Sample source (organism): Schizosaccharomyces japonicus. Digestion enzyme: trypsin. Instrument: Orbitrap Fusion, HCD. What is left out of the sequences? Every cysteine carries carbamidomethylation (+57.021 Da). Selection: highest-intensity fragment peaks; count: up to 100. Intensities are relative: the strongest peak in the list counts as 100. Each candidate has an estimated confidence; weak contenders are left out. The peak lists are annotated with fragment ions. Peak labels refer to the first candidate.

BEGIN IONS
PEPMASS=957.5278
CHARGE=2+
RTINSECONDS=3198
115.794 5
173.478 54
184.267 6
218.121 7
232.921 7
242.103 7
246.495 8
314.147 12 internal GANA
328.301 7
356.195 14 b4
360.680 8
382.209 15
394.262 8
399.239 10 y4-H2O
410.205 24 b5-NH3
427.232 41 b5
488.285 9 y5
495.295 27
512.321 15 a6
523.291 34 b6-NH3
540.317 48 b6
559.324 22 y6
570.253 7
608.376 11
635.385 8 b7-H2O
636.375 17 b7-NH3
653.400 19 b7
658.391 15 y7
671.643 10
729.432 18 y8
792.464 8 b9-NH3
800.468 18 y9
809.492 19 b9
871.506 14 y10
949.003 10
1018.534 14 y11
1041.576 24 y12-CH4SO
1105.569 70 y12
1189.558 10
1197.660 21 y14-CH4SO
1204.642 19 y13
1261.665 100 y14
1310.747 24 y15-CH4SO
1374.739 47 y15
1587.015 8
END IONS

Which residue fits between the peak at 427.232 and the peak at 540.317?
The step is 113.085; leucine or isoleucine (L/I) has residue mass 113.084 and matches it.

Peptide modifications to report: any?
Yes, list oxidation on M11.

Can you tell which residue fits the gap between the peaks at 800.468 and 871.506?
The interval measures 71.038 and matches alanine (A), residue mass 71.037.

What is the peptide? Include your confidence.
LGANAILGVSM[+15.9949]AAAVAAAAQK
Conf.: near certain, 99%

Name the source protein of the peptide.
phosphopyruvate hydratase (SJAG_02369, B6K2A1), residues 106 to 126 (shared; other genes: 2).